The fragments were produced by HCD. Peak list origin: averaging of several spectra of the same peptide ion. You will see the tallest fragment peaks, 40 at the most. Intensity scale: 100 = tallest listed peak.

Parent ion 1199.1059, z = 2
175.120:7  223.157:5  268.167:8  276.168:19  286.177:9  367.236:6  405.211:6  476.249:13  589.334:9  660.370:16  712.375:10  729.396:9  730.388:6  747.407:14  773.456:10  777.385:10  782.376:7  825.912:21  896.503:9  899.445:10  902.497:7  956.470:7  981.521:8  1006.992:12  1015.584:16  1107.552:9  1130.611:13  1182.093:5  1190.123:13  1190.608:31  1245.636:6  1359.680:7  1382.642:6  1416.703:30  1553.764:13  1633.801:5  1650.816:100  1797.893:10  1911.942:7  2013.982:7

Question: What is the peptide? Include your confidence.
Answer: IATVTNFPHGNDDIEIALAETR [0.99]

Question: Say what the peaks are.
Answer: 175.120 y1, 268.167 b3-H2O, 276.168 y2, 286.177 b3, 367.236 b4-H2O, 405.211 y3, 476.249 y4, 589.334 y5, 660.370 y6, 729.396 b7-H2O, 730.388 b7-H2O 13C, 747.407 b7, 773.456 y7, 777.385 y14^2, 825.912 y15^2, 899.445 y16^2, 902.497 y8, 956.470 y17^2, 981.521 b9, 1006.992 y18^2, 1015.584 y9, 1130.611 y10, 1190.608 prec-NH3^2, 1245.636 y11, 1359.680 y12, 1382.642 b13, 1416.703 y13, 1553.764 y14, 1633.801 y15-NH3, 1650.816 y15, 1797.893 y16, 1911.942 y17

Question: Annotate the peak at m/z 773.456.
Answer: m/z 773.456 is labelled y7, which refers to the last 7 residues (IALAETR), charge 1+.

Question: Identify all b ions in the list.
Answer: b3, b7, b9 and b13.

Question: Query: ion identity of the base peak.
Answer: Identity of m/z 1650.816: y15 - the last 15 residues (PHGNDDIEIALAETR), charge 1+.